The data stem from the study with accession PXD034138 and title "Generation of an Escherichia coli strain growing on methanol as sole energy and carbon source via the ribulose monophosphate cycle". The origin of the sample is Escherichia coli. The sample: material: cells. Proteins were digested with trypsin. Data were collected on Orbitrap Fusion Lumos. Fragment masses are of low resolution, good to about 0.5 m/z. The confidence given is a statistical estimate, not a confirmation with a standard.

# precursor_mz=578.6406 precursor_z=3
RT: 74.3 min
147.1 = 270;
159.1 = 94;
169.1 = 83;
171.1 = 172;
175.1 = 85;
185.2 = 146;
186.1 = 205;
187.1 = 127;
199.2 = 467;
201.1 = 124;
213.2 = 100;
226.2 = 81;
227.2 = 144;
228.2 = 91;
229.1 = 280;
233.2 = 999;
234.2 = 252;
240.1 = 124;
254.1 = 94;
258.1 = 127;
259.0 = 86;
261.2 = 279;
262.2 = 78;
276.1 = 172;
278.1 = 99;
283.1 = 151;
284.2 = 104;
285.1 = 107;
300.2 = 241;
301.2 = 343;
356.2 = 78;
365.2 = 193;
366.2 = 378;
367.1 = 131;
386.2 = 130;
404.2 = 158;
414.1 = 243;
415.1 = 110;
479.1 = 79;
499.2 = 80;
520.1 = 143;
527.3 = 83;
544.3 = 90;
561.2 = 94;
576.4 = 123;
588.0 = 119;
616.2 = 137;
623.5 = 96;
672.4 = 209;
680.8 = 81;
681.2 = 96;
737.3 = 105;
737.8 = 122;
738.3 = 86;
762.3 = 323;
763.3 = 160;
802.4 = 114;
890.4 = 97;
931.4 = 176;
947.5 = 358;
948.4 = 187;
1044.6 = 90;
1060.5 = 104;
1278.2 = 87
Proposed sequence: FLLDANLGKGEGDKEK
Confidence: 99%
Not ruled out: n/a
PTMs: none
Explained intensity: 38%
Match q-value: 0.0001
Protein match: Pyruvate kinase II (pykA, P21599)
Species: Escherichia coli
Observed mass: 1732.900 Da
Order not fixed by the main ion series: F1-L2, G10-E11, G12-D13
Matched peaks: 147.1 y_1, 233.2 a_2, 258.1 y_2-H2O, 261.2 b_2, 276.1 y_2, 356.2 b_3-H2O, 386.2 y_3-H2O, 404.2 y_3, 576.4 y_5, 588.0 y_11^2+, 623.5 y_12^2+, 680.8 y_13^2+, 737.8 y_14^2+, 762.3 y_7, 763.3 y_7 13C, 890.4 y_8, 947.5 y_9, 948.4 y_9 13C, 1060.5 y_10